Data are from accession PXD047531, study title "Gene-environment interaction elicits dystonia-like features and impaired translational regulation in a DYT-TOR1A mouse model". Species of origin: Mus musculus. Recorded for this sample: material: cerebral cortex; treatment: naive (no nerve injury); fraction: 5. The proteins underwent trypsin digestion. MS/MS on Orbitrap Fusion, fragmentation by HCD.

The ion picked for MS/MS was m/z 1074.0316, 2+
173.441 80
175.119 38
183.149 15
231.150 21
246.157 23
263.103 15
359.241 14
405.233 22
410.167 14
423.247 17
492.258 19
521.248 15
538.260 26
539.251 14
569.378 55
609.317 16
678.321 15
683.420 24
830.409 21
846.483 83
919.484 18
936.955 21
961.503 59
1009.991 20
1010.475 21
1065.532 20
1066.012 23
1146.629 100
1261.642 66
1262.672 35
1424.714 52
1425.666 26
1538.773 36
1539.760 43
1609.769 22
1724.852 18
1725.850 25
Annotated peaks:
* 175.119 = y1+
* 246.157 = y2+
* 263.103 = int(FD)
* 359.241 = y3+
* 405.233 = b3-H2O+
* 423.247 = b3+
* 521.248 = b4-NH3+
* 538.260 = b4+
* 569.378 = y5+
* 683.420 = y6+
* 846.483 = y7+
* 961.503 = y8+
* 1009.991 = y17++
* 1065.532 = parent-NH3++
* 1146.629 = y10+
* 1261.642 = y11+
* 1424.714 = y12+
* 1538.773 = y13+
* 1609.769 = y14+
* 1724.852 = y15+
* 1725.850 = y15+ iso1
Match: KFFDANYDGKDYNPLLAR (99%)
Modifications: none
Chemical formula: C99H143N25O29
Matched intensity: 65%
Backbone bonds with an ion: 14 of 17
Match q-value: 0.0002
Source protein: Microtubule-associated protein RP/EB family member 3 (Mapre3, Q6PER3)
Observed mass: 2146.049 Da